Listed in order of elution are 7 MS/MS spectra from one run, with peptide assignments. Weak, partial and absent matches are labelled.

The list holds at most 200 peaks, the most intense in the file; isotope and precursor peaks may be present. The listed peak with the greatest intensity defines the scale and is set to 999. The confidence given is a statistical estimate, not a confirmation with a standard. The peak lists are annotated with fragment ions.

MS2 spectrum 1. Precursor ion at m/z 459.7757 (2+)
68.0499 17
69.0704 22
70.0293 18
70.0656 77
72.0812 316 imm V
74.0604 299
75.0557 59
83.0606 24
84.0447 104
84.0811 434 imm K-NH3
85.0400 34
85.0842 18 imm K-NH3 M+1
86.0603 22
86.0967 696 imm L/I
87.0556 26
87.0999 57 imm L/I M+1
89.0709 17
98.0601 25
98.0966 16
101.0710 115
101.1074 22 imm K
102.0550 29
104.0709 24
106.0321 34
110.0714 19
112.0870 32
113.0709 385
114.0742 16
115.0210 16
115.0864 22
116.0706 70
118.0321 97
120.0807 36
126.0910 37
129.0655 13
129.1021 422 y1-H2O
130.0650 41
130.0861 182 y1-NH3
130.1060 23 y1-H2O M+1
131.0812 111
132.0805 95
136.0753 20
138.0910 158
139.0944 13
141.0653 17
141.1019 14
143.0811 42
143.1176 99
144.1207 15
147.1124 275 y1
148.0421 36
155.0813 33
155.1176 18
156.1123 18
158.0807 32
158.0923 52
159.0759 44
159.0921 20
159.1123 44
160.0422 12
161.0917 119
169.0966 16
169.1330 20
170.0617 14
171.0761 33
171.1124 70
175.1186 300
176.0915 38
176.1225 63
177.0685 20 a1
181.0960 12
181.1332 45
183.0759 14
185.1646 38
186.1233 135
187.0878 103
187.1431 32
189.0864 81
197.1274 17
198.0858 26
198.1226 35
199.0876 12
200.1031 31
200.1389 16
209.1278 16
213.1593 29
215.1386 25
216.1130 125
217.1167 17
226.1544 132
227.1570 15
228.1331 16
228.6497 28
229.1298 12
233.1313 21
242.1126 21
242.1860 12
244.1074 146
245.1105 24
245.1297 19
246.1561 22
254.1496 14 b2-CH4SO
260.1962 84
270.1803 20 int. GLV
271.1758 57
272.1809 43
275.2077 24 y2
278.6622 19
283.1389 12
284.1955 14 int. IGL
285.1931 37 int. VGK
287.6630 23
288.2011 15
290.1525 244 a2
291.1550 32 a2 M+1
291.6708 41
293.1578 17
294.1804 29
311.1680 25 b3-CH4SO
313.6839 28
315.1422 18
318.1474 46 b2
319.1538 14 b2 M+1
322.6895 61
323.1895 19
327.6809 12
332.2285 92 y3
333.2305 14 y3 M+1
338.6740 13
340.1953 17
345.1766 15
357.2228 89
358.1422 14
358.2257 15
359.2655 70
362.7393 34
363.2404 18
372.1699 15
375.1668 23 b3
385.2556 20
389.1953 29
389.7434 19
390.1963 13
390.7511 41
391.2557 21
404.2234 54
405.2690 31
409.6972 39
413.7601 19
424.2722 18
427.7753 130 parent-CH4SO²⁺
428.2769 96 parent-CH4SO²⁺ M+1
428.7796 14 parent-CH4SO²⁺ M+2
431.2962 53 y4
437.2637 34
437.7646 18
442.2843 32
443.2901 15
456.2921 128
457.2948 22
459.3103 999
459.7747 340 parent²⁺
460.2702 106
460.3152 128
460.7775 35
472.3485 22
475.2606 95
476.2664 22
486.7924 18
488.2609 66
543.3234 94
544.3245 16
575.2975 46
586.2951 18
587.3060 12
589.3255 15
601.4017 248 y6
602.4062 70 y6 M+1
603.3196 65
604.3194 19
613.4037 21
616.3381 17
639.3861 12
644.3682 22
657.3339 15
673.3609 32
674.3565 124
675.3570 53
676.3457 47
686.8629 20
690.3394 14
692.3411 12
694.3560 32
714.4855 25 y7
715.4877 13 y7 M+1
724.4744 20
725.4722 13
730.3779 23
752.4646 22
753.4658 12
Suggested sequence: [+57.0215]-M[+15.9949]IGLVGKK
Certainty: medium

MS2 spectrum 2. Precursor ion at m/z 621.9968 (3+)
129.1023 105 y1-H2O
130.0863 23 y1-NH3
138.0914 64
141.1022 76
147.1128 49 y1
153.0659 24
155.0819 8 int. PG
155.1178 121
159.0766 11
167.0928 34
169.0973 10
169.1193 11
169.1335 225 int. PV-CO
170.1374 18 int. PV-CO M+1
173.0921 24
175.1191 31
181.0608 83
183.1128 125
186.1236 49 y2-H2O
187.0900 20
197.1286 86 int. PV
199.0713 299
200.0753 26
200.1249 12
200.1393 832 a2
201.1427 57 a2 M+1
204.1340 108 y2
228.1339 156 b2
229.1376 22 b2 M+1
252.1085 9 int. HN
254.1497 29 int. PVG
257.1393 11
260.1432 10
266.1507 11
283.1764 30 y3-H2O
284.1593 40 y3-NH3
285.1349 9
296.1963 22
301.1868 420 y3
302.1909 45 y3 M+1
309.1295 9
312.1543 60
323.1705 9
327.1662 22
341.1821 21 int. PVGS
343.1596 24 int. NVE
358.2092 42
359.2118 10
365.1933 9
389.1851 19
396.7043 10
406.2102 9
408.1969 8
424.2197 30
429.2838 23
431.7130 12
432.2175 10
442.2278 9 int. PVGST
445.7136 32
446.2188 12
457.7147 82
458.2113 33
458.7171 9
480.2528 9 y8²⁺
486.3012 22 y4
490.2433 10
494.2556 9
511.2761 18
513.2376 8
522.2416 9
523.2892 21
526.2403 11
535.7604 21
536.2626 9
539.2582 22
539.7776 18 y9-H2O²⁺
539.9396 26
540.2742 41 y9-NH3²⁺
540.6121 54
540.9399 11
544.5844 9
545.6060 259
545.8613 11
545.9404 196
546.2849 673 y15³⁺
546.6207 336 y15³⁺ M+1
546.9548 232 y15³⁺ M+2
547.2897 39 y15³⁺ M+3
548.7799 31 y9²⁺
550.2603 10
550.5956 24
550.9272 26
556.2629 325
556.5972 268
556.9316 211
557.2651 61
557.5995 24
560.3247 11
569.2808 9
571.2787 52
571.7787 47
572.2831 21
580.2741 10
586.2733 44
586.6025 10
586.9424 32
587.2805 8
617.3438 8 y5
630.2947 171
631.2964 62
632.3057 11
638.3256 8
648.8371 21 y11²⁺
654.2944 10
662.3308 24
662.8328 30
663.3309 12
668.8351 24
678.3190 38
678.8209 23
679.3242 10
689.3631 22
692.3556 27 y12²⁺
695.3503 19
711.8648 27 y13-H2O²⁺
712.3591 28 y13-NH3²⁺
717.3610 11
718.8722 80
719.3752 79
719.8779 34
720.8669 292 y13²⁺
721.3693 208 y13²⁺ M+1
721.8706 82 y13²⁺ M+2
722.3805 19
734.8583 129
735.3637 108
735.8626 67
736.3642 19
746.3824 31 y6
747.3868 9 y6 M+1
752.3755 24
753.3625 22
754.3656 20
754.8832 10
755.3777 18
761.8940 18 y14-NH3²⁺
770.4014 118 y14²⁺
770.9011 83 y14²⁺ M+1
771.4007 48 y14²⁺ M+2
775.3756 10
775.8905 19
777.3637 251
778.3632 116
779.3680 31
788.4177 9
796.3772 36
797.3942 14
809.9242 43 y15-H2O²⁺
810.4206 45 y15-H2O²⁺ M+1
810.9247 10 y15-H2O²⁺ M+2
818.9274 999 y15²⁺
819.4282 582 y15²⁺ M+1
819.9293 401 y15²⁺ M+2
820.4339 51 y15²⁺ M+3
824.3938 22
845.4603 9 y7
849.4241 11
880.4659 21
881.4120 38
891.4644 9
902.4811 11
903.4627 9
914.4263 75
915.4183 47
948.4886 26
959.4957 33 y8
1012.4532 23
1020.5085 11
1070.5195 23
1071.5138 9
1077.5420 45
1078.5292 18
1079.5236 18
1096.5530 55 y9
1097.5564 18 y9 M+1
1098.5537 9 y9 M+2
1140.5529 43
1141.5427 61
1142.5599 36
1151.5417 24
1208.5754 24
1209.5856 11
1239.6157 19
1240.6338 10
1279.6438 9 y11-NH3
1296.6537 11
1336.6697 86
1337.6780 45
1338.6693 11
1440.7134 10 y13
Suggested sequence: NIPVGSTVHNVEMK[+57.0215]PGK
Certainty: very low
Competing matches: NIPVGSTVHNVE[+57.0215]MKPGK - very low; NIPVGSTVHNVEM[+57.0215]KPGK - very low

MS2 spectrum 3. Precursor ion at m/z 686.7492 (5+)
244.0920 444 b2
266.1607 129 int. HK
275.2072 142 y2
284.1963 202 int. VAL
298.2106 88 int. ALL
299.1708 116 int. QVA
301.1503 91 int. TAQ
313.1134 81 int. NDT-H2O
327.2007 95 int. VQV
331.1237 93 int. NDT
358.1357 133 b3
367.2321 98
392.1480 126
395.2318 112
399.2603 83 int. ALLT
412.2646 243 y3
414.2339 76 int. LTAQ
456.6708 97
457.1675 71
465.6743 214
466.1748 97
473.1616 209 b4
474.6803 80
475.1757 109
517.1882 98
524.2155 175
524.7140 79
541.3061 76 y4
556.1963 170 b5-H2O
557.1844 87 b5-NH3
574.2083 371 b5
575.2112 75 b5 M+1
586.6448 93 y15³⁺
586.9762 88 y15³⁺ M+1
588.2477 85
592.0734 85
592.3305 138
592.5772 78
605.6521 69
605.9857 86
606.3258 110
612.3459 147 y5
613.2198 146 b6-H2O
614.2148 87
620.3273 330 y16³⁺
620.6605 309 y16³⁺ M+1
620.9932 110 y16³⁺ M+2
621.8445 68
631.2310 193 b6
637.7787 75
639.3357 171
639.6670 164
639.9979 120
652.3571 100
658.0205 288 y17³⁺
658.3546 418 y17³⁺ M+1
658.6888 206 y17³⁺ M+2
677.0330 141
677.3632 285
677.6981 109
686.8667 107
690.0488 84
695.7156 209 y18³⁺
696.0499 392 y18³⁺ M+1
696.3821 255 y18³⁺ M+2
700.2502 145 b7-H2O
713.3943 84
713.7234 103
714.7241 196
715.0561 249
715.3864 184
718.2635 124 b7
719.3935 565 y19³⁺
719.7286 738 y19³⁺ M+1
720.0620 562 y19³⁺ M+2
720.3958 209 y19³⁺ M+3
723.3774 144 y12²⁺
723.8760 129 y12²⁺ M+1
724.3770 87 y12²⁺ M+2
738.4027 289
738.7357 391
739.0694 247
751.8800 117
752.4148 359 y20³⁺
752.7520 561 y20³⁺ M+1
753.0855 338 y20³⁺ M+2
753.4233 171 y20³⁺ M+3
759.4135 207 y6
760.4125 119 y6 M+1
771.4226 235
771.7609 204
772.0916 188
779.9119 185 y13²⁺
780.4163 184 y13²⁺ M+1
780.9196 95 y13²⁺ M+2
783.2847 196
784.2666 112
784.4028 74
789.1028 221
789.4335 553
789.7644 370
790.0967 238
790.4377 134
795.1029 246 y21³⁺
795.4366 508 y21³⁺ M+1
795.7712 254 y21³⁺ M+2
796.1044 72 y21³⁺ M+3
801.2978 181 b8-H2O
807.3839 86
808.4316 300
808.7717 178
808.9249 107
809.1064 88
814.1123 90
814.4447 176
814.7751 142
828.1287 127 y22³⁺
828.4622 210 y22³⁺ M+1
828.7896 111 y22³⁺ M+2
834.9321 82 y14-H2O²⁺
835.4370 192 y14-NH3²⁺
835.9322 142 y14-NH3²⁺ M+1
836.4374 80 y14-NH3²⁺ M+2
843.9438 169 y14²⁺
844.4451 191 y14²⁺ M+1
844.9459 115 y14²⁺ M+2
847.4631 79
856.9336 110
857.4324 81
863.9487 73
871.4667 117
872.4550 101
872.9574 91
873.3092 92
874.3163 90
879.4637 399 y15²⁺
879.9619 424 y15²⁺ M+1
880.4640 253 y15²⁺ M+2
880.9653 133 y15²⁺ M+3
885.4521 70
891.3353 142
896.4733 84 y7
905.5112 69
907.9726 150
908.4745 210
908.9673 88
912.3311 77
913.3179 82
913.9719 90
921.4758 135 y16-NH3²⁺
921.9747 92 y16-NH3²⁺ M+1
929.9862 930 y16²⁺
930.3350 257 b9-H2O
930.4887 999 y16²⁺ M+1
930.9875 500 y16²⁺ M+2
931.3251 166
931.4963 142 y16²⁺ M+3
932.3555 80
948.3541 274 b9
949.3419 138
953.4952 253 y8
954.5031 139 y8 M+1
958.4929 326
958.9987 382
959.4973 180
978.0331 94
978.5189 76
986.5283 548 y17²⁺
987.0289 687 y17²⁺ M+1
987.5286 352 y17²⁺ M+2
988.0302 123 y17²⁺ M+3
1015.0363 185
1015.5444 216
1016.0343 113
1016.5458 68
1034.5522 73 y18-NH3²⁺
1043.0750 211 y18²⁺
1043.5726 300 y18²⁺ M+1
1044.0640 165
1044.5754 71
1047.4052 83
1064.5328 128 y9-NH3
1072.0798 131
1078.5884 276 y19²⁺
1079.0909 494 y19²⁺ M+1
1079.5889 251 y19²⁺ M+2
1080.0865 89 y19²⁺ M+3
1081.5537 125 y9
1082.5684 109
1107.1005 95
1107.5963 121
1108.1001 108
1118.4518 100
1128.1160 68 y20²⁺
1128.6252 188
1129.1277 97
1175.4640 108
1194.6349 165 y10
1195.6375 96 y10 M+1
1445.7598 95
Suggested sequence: [+57.0215]-DANDTGSTEVQVALLTAQINHLQGHFAEHKK
Certainty: medium
Competing matches: D[+57.0215]ANDTGSTEVQVALLTAQINHLQGHFAEHKK - very low

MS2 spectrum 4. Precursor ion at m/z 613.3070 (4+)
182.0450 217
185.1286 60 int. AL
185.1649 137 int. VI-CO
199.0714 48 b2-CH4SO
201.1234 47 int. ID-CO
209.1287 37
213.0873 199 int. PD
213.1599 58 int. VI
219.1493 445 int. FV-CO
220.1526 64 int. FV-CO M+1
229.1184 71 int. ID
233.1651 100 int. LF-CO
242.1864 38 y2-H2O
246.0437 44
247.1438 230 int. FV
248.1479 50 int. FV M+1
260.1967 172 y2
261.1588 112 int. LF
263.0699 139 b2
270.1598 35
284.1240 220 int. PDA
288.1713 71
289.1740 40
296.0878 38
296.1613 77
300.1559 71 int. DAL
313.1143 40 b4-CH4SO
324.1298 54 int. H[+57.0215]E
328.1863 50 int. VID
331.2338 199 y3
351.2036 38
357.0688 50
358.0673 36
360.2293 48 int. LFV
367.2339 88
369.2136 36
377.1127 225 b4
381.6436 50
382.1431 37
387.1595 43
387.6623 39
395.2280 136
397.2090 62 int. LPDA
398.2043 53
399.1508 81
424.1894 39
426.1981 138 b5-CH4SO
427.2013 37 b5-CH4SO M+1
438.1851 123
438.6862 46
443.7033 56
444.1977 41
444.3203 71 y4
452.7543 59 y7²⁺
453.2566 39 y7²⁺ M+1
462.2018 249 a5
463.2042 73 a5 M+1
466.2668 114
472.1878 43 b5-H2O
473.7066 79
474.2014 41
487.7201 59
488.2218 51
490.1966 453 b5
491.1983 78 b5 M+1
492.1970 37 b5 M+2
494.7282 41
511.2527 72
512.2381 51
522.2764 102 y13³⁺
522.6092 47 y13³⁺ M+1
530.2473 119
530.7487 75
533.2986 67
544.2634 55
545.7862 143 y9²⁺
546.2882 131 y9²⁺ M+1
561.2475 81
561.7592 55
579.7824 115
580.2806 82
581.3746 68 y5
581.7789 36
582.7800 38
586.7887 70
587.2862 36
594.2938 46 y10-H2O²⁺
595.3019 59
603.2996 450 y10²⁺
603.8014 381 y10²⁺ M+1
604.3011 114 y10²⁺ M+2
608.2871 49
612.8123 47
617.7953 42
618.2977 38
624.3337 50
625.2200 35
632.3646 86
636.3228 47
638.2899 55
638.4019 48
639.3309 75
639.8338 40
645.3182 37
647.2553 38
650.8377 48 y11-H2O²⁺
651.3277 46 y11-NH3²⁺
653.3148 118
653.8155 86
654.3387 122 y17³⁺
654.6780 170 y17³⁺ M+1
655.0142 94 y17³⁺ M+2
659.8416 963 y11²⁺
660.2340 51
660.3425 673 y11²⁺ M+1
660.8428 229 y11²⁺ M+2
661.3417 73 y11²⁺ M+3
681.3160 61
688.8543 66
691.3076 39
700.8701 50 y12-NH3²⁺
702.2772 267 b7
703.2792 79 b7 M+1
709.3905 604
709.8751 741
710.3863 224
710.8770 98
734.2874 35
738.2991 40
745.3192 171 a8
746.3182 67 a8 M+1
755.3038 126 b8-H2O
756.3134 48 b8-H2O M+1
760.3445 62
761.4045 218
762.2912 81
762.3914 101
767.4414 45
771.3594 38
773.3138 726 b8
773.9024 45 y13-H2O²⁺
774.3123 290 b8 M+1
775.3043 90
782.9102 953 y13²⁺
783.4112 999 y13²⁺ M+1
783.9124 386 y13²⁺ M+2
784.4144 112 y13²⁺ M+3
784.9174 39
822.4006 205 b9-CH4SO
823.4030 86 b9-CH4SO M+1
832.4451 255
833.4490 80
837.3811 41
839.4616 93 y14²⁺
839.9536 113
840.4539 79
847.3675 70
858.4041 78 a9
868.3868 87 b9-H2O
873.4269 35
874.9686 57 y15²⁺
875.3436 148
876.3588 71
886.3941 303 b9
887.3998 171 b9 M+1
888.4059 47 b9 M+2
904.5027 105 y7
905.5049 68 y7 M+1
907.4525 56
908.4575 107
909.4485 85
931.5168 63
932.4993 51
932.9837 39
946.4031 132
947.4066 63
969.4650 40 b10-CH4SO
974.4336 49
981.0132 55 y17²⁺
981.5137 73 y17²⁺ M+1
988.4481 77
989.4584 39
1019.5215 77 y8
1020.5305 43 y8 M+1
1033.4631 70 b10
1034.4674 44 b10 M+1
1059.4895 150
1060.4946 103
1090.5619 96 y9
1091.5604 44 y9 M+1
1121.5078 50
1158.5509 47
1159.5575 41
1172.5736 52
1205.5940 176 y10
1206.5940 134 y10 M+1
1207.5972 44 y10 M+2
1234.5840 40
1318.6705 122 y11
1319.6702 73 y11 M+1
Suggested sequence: DM[+15.9949]GGLPDALFVIDADH[+57.0215]EHIAIK
Certainty: low
Competing matches: DM[+15.9949]GGLPDALFVIDADHE[+57.0215]HIAIK - very low; DM[+15.9949]GGLPDALFVIDADHEH[+57.0215]IAIK - very low

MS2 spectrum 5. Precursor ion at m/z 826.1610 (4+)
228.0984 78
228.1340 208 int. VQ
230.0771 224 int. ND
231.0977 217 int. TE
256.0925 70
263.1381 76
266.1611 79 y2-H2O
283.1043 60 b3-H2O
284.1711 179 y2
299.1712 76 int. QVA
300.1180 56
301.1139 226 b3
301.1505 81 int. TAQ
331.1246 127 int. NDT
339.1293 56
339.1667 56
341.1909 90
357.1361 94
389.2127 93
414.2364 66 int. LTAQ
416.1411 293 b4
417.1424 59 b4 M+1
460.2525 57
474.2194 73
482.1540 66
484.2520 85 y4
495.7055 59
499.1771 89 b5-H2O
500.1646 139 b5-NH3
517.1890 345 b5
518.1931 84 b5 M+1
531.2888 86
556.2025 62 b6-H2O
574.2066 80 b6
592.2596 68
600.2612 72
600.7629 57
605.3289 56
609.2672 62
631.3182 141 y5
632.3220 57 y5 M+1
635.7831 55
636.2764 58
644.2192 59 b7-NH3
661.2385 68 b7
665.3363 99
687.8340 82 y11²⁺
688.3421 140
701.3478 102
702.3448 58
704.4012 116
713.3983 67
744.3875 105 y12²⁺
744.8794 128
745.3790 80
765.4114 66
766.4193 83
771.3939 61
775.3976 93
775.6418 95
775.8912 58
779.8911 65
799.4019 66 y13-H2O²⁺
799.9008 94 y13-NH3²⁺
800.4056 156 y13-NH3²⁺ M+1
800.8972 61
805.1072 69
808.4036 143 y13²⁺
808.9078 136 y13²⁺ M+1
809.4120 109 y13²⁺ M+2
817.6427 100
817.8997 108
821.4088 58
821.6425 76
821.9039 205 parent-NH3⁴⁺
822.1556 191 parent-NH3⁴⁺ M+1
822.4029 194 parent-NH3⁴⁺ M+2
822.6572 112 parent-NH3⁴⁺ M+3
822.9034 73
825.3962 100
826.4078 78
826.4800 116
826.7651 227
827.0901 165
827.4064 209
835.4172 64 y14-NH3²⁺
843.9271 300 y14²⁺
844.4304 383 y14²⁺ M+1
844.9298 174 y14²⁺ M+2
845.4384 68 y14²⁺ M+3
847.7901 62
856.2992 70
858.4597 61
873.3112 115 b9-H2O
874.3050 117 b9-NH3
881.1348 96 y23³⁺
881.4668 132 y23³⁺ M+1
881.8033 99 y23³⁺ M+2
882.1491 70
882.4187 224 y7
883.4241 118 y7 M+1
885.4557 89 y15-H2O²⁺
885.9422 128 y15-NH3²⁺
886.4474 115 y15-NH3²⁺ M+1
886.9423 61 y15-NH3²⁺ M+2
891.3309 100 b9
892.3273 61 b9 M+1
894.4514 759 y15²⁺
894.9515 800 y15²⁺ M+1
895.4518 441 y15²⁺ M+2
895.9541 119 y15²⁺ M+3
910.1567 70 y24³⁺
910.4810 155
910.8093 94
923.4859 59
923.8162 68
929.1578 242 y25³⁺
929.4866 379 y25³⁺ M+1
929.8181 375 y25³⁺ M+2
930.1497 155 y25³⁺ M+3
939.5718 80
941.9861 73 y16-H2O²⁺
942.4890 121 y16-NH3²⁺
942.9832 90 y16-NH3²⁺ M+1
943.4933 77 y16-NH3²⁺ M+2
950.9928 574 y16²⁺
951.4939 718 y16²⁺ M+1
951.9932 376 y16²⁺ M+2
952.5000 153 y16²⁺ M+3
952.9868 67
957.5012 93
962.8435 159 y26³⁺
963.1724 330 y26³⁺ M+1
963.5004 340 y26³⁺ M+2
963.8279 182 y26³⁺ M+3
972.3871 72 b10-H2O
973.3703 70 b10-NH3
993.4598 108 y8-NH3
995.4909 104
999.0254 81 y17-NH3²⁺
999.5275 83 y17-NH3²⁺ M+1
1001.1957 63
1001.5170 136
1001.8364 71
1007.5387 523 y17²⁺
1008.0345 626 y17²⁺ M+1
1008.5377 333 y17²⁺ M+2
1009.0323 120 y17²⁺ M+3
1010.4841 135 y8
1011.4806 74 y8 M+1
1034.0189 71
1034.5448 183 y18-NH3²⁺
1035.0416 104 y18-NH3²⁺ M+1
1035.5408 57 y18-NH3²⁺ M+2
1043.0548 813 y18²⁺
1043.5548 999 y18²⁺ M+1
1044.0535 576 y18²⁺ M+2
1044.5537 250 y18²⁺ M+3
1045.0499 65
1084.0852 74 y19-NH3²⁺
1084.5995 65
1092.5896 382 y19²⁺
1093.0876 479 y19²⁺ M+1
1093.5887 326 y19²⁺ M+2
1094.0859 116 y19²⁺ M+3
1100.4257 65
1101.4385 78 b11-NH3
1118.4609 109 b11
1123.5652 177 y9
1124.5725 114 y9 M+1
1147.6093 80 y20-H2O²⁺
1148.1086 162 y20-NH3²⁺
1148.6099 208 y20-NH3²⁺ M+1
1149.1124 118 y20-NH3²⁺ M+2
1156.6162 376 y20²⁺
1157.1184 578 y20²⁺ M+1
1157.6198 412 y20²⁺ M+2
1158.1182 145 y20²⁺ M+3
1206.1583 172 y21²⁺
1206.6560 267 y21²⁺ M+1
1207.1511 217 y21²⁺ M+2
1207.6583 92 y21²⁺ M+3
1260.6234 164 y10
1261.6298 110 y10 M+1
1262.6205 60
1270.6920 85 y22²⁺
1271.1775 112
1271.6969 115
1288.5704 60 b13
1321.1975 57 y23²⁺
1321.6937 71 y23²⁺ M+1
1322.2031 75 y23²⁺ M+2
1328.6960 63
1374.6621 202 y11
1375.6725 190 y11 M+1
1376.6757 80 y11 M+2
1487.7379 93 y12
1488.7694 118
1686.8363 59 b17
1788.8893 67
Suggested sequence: DANDTGSTEVQVALLTAQINHLQGH[+57.0215]FAEHK
Certainty: medium

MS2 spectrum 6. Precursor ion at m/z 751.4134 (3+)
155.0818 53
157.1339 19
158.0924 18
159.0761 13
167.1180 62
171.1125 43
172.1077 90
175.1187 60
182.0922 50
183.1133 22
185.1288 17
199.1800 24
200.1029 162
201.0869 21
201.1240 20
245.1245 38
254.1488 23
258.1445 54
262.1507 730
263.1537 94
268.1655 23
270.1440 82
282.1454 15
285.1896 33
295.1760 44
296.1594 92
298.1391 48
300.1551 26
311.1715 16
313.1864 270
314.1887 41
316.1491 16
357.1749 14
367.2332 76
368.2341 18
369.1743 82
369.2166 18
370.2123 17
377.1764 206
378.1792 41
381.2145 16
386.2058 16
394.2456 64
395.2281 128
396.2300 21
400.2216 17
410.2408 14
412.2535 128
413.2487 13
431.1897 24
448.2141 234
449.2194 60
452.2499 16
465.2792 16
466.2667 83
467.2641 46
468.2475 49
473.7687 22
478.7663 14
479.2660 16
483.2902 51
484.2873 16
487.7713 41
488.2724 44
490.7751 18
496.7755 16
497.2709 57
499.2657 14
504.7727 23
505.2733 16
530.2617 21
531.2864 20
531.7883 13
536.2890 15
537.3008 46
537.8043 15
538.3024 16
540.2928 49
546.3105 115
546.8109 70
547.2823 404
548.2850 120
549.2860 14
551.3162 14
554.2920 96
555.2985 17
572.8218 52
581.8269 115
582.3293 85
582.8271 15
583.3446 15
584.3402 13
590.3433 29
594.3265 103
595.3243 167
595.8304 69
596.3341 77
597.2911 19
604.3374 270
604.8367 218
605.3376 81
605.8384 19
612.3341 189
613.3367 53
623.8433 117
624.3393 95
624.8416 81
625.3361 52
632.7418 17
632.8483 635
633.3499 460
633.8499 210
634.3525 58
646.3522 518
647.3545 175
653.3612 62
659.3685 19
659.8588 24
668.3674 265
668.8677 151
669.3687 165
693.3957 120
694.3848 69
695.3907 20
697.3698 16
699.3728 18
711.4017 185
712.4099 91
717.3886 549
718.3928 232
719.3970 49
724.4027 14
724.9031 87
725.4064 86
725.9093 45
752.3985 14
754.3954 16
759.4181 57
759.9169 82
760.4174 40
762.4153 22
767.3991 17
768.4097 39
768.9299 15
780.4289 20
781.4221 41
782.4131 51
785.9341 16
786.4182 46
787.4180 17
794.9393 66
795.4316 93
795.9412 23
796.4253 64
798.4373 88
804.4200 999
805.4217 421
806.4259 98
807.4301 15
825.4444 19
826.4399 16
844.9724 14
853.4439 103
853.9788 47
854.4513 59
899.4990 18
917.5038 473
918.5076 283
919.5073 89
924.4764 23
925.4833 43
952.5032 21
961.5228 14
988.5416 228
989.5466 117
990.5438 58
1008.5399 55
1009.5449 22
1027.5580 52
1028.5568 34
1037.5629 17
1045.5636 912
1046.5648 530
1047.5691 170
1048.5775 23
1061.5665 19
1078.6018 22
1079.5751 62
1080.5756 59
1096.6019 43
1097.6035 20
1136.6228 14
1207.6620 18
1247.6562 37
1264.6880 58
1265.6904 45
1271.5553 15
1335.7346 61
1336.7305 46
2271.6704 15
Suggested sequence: unidentified

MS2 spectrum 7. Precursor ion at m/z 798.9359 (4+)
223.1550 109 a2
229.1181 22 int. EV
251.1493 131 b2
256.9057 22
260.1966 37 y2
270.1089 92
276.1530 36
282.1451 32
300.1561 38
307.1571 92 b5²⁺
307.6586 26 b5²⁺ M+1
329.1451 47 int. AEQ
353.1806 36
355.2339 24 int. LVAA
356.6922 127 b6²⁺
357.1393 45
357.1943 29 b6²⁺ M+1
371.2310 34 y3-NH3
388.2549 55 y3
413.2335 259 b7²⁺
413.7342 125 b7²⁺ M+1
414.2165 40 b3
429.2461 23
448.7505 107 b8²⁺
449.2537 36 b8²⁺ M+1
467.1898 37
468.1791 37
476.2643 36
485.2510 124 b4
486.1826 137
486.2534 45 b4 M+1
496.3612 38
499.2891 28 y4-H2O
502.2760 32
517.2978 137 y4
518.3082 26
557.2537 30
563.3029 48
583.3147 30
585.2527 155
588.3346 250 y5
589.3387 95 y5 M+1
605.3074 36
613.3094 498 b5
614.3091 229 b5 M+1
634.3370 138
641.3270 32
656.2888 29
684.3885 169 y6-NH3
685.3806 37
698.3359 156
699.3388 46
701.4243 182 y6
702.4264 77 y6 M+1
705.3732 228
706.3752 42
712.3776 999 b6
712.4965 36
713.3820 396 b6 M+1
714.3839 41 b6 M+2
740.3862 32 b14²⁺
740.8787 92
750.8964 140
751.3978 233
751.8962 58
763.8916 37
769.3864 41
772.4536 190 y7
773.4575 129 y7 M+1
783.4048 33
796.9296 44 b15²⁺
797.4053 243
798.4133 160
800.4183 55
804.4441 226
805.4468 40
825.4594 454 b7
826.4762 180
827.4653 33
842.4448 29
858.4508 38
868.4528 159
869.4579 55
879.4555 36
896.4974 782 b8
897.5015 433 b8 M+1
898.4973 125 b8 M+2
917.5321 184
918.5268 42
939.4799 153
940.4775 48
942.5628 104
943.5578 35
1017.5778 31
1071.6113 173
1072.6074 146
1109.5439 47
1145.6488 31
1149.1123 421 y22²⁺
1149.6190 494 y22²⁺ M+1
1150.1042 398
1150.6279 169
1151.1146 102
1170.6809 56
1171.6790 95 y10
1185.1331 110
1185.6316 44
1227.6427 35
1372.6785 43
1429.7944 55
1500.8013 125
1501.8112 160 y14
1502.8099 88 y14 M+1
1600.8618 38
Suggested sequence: HIYAQVIAPNGSEVLVAASTVEK[+43.0058]AIAEQLK
Certainty: fairly high

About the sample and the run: Recorded for this sample: method: data-dependent acquisition. The sample was digested using trypsin. Spectra were acquired by HCD fragmentation.